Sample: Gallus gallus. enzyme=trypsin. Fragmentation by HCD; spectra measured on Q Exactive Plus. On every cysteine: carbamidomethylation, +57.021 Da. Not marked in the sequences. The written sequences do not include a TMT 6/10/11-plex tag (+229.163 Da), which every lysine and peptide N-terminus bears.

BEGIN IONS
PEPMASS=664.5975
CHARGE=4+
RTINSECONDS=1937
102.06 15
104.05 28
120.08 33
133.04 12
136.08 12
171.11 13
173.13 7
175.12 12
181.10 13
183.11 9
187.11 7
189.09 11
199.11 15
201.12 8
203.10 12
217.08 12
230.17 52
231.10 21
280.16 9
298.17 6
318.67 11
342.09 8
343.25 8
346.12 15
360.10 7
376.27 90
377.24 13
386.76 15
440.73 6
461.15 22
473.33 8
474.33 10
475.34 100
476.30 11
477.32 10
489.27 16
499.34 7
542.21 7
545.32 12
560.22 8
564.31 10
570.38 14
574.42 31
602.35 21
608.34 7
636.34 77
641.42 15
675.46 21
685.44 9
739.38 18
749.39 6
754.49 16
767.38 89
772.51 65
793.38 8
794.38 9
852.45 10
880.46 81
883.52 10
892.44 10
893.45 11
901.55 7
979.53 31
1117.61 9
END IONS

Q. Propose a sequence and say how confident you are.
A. FVCMLVTEDDVSEEPTVVK
Match confidence: 0.99

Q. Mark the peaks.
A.
102.06  Imm-E
104.05  Imm-M
120.08  Imm-F
133.04  Imm-C(cam)
171.11  PT-28 internal
173.13  VT-28 internal
181.10  PT-18 internal
183.11  VT-18 internal
187.11  VS internal
189.09  SE-28 internal
199.11  PT internal
201.12  VT internal
203.10  TE-28 internal
217.08  SE internal
230.17  whole tag
231.10  TE internal
280.16  PTV-18 internal
298.17  PTV internal
342.09  EDD-18 internal
346.12  TED internal
360.10  EDD internal
376.27  y1
377.24  b1
386.76  y5(2+)
461.15  TEDD internal
475.34  y2
476.30  b2
574.42  y3
608.34  a3
636.34  b3
675.46  y4
739.38  a4
754.49  y5-18
767.38  b4
772.51  y5
880.46  b5
901.55  y6
979.53  b6

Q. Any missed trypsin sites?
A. There are none.

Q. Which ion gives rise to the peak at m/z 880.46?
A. m/z 880.46 corresponds to b5, i.e. the first 5 residues (FVCML), charge 1+.